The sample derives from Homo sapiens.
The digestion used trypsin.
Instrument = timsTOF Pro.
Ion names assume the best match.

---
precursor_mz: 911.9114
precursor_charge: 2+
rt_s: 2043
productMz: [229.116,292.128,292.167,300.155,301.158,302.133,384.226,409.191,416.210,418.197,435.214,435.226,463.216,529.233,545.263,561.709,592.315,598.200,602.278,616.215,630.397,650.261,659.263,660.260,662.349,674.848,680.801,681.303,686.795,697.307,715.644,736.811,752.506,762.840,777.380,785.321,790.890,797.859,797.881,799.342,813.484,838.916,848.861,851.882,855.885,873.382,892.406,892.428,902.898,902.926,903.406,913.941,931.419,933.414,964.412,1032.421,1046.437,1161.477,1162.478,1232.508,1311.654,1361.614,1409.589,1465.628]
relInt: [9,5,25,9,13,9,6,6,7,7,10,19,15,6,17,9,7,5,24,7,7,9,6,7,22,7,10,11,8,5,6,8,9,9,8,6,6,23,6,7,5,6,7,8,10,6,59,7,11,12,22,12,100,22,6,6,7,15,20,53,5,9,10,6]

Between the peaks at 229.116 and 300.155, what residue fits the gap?
Gap of 71.039 observed, consistent with residue mass 71.037 for alanine (A).

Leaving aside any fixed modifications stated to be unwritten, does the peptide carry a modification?
No modification to report.

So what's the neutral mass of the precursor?
Taking the proton mass 1.00728 off the m/z and then multiplying by 2 gives 1821.808 Da.

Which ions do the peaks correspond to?
y9 at 931.419, b8 at 892.406, y12 at 1232.508, int YK at 292.167, y6 at 602.278, y15++ at 797.859, b6 at 662.349, parent-NH3++ at 903.406, y11 isotope at 1162.478, a4 at 435.226, y5 at 545.263, y11 at 1161.477, b4 at 463.216, y13++ isotope at 681.303, parent-H2O++ at 902.898, y13++ at 680.801, b3 at 300.155, b2 at 229.116, b7 at 777.380, y4 at 416.210, y10 at 1046.437

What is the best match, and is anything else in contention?
LDAYKADDPTMGEGPDK 99%